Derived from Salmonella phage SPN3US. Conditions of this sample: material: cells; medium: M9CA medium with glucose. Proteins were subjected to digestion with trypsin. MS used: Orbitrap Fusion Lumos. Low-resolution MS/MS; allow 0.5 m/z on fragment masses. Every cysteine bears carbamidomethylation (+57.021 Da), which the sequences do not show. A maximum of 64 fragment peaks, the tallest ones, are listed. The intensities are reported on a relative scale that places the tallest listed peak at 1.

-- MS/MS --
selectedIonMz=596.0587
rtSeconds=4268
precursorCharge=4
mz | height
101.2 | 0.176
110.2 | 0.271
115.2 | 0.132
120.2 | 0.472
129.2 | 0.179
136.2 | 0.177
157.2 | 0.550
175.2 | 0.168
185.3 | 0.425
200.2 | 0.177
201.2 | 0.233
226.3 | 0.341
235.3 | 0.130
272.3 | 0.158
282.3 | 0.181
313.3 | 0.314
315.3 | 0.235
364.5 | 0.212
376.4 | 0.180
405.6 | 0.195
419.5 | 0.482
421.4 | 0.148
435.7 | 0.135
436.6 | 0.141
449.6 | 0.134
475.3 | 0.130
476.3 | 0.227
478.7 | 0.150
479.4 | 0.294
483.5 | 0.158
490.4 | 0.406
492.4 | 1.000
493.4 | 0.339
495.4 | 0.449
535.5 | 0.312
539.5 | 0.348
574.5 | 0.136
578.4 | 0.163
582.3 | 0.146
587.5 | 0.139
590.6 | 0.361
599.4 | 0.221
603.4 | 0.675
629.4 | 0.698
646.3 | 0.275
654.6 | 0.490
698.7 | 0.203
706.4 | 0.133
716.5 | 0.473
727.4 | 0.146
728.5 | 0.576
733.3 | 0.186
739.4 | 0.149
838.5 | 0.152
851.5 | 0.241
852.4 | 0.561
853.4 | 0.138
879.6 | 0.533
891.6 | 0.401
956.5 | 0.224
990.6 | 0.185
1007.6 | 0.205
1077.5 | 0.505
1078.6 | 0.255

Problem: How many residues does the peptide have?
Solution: It contains 20 residues.

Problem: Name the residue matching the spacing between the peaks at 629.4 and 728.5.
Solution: The difference is 99.1, which corresponds to valine (V), residue mass 99.1.

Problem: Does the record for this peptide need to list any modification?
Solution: No, none.

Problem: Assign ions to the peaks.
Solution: 492.4 [y4] | 629.4 [y5] | 728.5 [y6] | 157.2 [a2 or y1-H2O] | 120.2 [imm(F)] | 185.3 [b2] | 493.4 [y4 isotope] | 535.5 [y9++] | 110.2 [imm(H)] | 956.5 [y8] | 599.4 [y10++] | 733.3 [y18+++] | 136.2 [imm(Y)] | 175.2 [y1] | 838.5 [b7] | 421.4 [y7++] | 582.3 [b5] | 475.3 [y4-NH3]

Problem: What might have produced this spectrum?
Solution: SPFIHQQFAQQLDIVHPYGR, 0.99

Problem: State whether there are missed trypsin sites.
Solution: No missed cleavages.

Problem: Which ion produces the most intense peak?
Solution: Ion y4 is the peak at m/z 492.4: the last 4 residues (PYGR), charge 1+.

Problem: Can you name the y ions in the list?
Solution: y1, y4, y5, y6, y7, y8, y9, y10 and y18.

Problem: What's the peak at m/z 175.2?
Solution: m/z 175.2 is identified as y1, representing the last residue (R), charge 1+.